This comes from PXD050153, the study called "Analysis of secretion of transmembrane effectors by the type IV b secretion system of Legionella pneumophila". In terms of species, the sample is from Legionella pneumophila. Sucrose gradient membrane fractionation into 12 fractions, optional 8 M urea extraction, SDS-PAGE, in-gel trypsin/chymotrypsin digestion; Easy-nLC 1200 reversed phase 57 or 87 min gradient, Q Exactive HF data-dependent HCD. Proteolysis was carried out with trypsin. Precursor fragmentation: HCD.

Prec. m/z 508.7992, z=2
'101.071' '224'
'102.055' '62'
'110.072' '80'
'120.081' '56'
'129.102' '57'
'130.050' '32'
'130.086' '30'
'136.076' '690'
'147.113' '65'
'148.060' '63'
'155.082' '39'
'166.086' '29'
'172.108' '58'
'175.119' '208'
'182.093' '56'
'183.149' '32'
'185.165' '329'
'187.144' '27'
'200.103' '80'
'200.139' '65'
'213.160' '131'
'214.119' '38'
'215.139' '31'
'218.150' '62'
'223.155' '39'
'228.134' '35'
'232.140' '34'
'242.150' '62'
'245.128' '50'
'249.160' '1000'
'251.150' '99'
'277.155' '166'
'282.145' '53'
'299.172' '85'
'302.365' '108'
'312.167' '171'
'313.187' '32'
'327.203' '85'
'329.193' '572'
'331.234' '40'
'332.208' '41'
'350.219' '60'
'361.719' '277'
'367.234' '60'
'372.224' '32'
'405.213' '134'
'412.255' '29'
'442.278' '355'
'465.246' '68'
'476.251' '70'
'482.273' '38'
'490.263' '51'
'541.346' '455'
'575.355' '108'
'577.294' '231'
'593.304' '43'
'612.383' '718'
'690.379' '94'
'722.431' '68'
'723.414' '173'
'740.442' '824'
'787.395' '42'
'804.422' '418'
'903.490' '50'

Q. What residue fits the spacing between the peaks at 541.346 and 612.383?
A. A residue mass of 71.037, that of alanine (A), matches the observed gap of 71.037.

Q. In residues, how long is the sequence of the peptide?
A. The peptide is 9 residues long.

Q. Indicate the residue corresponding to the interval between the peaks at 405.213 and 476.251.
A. That is a gap of 71.038, so it matches alanine (A) (residue mass 71.037).

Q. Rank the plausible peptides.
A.
1) YIQAVIPGR [high, 99%]

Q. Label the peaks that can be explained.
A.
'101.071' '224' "imm(Q)"
'102.055' '62' "?"
'110.072' '80' "?"
'120.081' '56' "?"
'129.102' '57' "?"
'130.050' '32' "?"
'130.086' '30' "?"
'136.076' '690' "imm(Y)"
'147.113' '65' "?"
'148.060' '63' "?"
'155.082' '39' "int. PG"
'166.086' '29' "?"
'172.108' '58' "int. QA-CO"
'175.119' '208' "y1"
'182.093' '56' "?"
'183.149' '32' "?"
'185.165' '329' "int. VI-CO"
'187.144' '27' "?"
'200.103' '80' "int. QA"
'200.139' '65' "?"
'213.160' '131' "int. VI"
'214.119' '38' "?"
'215.139' '31' "?"
'218.150' '62' "?"
'223.155' '39' "?"
'228.134' '35' "?"
'232.140' '34' "y2"
'242.150' '62' "int. IQ"
'245.128' '50' "?"
'249.160' '1000' "a2"
'251.150' '99' "?"
'277.155' '166' "b2"
'282.145' '53' "?"
'299.172' '85' "int. QAV"
'302.365' '108' "?"
'312.167' '171' "y3-NH3"
'313.187' '32' "int. IQA"
'327.203' '85' "?"
'329.193' '572' "y3"
'331.234' '40' "?"
'332.208' '41' "?"
'350.219' '60' "?"
'361.719' '277' "?"
'367.234' '60' "int. VIPG"
'372.224' '32' "?"
'405.213' '134' "b3"
'412.255' '29' "int. IQAV"
'442.278' '355' "y4"
'465.246' '68' "?"
'476.251' '70' "b4"
'482.273' '38' "?"
'490.263' '51' "?"
'541.346' '455' "y5"
'575.355' '108' "?"
'577.294' '231' "?"
'593.304' '43' "?"
'612.383' '718' "y6"
'690.379' '94' "?"
'722.431' '68' "?"
'723.414' '173' "y7-NH3"
'740.442' '824' "y7"
'787.395' '42' "?"
'804.422' '418' "?"
'903.490' '50' "?"

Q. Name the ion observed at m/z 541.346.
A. The peak at m/z 541.346 belongs to y5, i.e. the last 5 residues (VIPGR), charge 1+.